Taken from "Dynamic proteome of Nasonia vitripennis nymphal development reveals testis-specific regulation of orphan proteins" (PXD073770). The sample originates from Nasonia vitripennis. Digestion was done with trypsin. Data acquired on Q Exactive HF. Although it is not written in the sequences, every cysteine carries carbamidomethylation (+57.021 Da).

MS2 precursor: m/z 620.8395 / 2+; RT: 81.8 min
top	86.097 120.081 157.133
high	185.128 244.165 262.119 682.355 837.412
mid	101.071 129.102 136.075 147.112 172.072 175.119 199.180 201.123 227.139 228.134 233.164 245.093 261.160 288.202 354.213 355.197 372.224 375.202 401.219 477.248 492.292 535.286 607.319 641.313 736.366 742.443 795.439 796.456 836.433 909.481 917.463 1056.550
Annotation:
- immonium L/I, 86.097
- immonium Q, 101.071
- immonium F, 120.081
- y1-H2O, 129.102
- immonium Y, 136.075
- y1, 147.112
- a2, 157.133
- b2, 185.128
- y2-NH3, 227.139
- int NL, 228.134
- int LF-CO, 233.164
- y2, 244.165
- int LF, 261.160
- int FN, 262.119
- y3-H2O, 354.213
- y3-NH3, 355.197
- y3, 372.224
- int LFN, 375.202
- y4, 535.286
- y5, 682.355
- y6, 795.439
- y7, 909.481
- y8, 1056.550
Sequence: ALFNLFYQPK (very high)
Mods: none; Chemical formula: C62H89N13O14; Calculated monoisotopic mass: 1239.6652 Da; Error: -0.6 ppm; Matched intensity: 75%; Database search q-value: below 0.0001; From protein: Synembryn (A0A7M7G9Q7); Protein's organism: Nasonia vitripennis; Residues the ladder does not order: A1-L2